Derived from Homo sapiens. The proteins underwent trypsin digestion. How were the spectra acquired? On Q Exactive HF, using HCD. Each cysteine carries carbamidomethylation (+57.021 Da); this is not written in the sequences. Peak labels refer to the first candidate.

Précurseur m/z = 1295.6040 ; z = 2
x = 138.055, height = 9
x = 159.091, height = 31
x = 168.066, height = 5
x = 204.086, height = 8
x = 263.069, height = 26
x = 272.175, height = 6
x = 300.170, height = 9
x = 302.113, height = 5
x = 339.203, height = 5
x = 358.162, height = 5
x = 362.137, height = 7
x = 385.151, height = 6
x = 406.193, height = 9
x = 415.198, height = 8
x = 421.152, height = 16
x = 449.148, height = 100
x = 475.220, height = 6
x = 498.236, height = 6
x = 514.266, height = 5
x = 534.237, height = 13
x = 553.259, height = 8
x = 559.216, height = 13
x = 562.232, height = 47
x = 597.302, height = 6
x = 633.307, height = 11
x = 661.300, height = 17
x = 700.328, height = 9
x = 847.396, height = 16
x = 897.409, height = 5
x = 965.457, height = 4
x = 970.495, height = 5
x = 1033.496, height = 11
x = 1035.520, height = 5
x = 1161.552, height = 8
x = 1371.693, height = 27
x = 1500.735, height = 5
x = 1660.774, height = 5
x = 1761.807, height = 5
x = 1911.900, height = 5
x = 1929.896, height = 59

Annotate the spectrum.
y4: 406.193
y5: 553.259
y6: 700.328
y7: 847.396
y9: 1033.496
y10: 1161.552
y12: 1371.693
y13: 1500.735
y14: 1660.774
y15: 1761.807
y17: 1929.896
y17++: 965.457
b2: 263.069
b3: 449.148
b4: 562.232
b5: 661.300
y17-H2O: 1911.900
b3-CH4SO: 385.151
b4-CH4SO: 498.236
b5-CH4SO: 597.302
a3: 421.152
a4: 534.237
a5: 633.307
int(WL-CO): 272.175
int(WL): 300.170
int(DW): 302.113
int(PIQ): 339.203
int(DWL): 415.198
int(DWLV): 514.266
int(PATCE): 559.216
W immonium: 159.091

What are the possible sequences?
M(ox)DWLVPATCEPIQSVFFFSGDK (confident, 99%)

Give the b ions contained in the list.
b2, b3, b4 and b5.

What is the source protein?
Vitronectin (VTN, P04004), residues 422 to 443.

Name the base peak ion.
That peak, m/z 449.148, is b3: the first 3 residues (MDW), charge 1+.

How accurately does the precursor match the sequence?
Expected m/z 1295.6033; deviation +0.6 ppm.